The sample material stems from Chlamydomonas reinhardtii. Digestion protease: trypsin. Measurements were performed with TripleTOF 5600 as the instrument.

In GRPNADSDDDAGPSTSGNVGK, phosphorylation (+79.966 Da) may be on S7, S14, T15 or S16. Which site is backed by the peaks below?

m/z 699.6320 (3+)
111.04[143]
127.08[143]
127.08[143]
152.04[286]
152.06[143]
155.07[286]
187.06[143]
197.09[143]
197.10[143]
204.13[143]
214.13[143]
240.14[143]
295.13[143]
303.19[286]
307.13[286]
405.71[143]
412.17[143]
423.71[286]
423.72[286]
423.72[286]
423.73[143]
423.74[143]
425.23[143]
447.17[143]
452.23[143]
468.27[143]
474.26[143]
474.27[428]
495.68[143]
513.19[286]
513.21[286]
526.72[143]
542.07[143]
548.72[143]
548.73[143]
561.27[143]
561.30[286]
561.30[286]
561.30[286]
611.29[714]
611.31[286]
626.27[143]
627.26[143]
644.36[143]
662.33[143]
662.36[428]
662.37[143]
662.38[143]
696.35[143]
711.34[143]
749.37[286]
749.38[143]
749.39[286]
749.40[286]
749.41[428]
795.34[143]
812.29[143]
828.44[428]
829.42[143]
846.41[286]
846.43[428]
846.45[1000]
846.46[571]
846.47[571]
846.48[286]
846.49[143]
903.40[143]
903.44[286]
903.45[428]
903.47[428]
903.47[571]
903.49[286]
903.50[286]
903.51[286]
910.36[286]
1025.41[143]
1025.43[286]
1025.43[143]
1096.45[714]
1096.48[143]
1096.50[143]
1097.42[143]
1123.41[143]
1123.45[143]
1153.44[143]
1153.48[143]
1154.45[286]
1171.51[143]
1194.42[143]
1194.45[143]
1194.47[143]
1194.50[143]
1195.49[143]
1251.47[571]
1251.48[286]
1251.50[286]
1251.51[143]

The site that agrees with y9++ at 423.72, y9+ at 846.43 and y10+ at 903.45 is S7 and not S14. With the modification on S7 there is a fit to y9++ at 423.72, y9+ at 846.43 and y10+ at 903.45; with it on T15 there is not. y9++ at 423.72, y9+ at 846.43 and y10+ at 903.45 can be explained by S7 but not by S16. The site is S7, and the peptide is written GRPNADS[+79.9663]DDDAGPSTSGNVGK.

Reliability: confident
Interpreted peaks:
- 197.10: b2-NH3+
- 214.13: b2+
- 423.72: y9++
- 425.23: b4+
- 447.17: b8++
- 452.23: y10++
- 474.27: y5+
- 495.68: b9-H2O++
- 513.19: b10-H3PO4++
- 548.72: b11-H3PO4++
- 561.30: y6+
- 611.29: b6+
- 749.38: y8+
- 795.34: b8-H3PO4+
- 812.29: b16++
- 846.43: y9+
- 903.45: y10+
- 910.36: b9-H3PO4+
- 1025.41: b10-H3PO4+
- 1096.45: b11-H3PO4+
- 1153.44: b12-H3PO4+
- 1194.42: b11+